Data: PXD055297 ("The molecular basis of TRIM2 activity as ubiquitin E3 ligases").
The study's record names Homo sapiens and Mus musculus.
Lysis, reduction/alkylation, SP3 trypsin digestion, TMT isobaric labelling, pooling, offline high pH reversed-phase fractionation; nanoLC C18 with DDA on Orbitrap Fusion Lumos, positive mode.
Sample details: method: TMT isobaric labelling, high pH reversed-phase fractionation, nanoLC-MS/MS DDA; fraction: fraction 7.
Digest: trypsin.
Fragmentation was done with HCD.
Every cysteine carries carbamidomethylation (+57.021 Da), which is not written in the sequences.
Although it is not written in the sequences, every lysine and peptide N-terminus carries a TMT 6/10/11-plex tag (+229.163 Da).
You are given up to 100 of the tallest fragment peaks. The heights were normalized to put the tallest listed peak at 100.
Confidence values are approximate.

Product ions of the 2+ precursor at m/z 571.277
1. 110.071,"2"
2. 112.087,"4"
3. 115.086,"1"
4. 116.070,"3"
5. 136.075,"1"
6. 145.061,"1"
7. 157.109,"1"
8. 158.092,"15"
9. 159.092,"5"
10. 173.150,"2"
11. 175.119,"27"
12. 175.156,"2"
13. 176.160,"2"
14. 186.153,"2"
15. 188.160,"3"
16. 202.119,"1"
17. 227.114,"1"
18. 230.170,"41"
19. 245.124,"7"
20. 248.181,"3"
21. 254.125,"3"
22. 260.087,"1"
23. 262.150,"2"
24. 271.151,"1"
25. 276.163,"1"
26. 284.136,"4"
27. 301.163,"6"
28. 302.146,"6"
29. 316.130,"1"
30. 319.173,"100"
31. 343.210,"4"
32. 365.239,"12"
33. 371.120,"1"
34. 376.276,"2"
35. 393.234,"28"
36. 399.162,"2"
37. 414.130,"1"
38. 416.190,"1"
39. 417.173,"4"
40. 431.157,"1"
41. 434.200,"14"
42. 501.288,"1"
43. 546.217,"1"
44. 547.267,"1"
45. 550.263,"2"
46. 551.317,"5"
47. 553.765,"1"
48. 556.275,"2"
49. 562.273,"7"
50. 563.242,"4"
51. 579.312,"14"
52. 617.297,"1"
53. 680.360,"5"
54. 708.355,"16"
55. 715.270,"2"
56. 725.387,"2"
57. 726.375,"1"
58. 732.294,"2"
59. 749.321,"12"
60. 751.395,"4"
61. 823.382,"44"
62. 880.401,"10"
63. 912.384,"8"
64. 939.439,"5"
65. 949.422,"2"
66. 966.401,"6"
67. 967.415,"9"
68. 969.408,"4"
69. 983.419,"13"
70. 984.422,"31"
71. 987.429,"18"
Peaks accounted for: y1 +R (175.119), y2 +S (262.150), y3 +G (319.173), y4 +D (434.200), y5 +E (563.242), y6 +W (749.321), b1 +Y (393.234), b2 +W (579.312), b3 +E (708.355), b4 +D (823.382), b5 +G (880.401), y1-H2O (157.109), y1-NH3 (158.092), y2-NH3 (245.124), y3-H2O (301.163), y3-NH3 (302.146), y4-H2O (416.190), y4-NH3 (417.173), y5-NH3 (546.217), y6-NH3 (732.294), b6-H2O (949.422), a1 (365.239), a2 (551.317), a3 (680.360), p-H2O 2+ (562.273), int. GS (145.061), int. DGS (260.087), int. WE (316.130), int. WED (431.157), immonium R-NH3 (112.087), immonium Y (136.075), immonium W (159.092), tag ion (230.170)
Interpretation: YWEDGSR
Conf.: very high, 99%
Calculated mass: 1140.5403 Da; Intensity explained: 73%; Cleavages seen: 6 of 6; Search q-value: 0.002; Measured neutral mass: 1140.539 Da; Order taken from the database: none